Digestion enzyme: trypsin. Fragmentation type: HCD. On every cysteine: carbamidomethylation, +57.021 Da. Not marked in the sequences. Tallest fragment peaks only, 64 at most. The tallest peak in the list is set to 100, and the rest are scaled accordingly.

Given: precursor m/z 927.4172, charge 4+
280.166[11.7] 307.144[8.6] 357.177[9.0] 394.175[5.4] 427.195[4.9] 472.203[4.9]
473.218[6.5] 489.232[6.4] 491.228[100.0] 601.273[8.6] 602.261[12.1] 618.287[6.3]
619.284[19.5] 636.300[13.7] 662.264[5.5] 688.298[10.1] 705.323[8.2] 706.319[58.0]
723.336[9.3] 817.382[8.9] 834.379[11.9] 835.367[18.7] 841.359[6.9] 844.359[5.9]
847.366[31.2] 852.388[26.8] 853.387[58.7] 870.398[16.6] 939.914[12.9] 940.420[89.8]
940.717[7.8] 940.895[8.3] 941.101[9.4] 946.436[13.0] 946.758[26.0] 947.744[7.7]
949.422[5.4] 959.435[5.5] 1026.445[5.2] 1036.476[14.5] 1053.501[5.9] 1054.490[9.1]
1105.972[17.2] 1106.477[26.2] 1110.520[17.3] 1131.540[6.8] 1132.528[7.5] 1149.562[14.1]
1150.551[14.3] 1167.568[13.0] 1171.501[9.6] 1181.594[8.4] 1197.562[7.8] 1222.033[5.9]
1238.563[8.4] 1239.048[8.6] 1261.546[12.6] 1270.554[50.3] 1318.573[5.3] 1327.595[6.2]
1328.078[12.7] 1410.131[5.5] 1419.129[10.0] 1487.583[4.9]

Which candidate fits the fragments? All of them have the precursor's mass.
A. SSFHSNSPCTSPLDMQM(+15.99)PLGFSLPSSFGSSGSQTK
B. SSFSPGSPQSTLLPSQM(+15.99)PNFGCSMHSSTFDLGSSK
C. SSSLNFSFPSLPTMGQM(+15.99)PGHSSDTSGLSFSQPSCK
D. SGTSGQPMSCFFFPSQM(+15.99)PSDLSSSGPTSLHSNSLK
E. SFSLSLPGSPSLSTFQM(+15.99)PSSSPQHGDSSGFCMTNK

C, sequence SSSLNFSFPSLPTMGQM(+15.99)PGHSSDTSGLSFSQPSCK.

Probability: 95%
Ion assignments: 307.144 [y_2+]; 357.177 [b_4-H2O+]; 394.175 [y_3+]; 427.195 [y_7++]; 472.203 [b_5-NH3+]; 473.218 [y_4-H2O+]; 489.232 [b_5+]; 491.228 [y_4+]; 601.273 [y_5-H2O+]; 602.261 [y_5-NH3+]; 618.287 [b_6-H2O+]; 619.284 [y_5+]; 636.300 [b_6+]; 662.264 [internal PTMGQM(+15.99)]; 688.298 [y_6-H2O+]; 705.323 [b_7-H2O+]; 706.319 [y_6+]; 723.336 [b_7+]; 835.367 [y_7-H2O+]; 847.366 [y_24+++]; 852.388 [b_8-H2O+]; 853.387 [y_7+]; 870.398 [b_8+]; 939.914 [y_18++]; 940.420 [y_8+]; 946.436 [y_27+++]; 949.422 [b_9-H2O+]; 1036.476 [b_10-H2O+]; 1053.501 [y_9+]; 1054.490 [b_10+]; 1105.972 [y_21++]; 1106.477 [y_21++ 13C]; 1110.520 [y_10+]; 1149.562 [b_11-H2O+]; 1150.551 [b_11-NH3+]; 1167.568 [b_11+]; 1171.501 [y_22++]; 1197.562 [y_11+]; 1222.033 [y_23++]; 1261.546 [y_24-H2O++]; 1270.554 [y_24++]; 1318.573 [b_26-H2O++]; 1327.595 [b_26++]; 1410.131 [y_27-H2O++]; 1419.129 [y_27++]